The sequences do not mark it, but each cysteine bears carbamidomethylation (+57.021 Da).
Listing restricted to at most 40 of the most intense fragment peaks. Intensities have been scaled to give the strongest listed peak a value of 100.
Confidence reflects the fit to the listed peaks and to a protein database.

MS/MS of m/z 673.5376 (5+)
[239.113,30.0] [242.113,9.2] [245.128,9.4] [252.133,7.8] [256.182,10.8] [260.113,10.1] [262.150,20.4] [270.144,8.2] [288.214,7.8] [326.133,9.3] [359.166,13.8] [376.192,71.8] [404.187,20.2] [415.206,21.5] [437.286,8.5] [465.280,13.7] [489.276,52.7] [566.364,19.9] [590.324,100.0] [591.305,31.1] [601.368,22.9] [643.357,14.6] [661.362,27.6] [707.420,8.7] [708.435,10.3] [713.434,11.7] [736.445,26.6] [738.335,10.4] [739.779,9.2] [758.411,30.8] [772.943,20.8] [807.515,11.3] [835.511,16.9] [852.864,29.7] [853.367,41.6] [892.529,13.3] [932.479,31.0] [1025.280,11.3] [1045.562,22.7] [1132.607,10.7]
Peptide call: IITHPNFNGNTLDNDIM[Oxidation]LIKLSSPATLNSR plus a calcium ion in place of two protons (+37.947 Da), site not determined - 40%
Ions assigned: 262.150 [y2] | 376.192 [y3] | 489.276 [y4] | 590.324 [y5] | 661.362 [y6] | 758.411 [y7] | 932.479 [y9] | 1045.562 [y10] | 465.280 [b4] | 738.335 [b13^2+] | 852.864 [b15^2+] | 359.166 [y3-NH3] | 643.357 [y6-H2O] | 437.286 [a4] | 239.113 [int TH] | 252.133 [int PAT-H2O] | 270.144 [int PAT] | 853.367 [b15^2+ isotope]

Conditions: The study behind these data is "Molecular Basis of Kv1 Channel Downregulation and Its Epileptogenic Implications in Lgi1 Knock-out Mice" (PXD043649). Taxonomy: Mus musculus. The proteins were cleaved with trypsin. The instrument in this experiment was Q Exactive.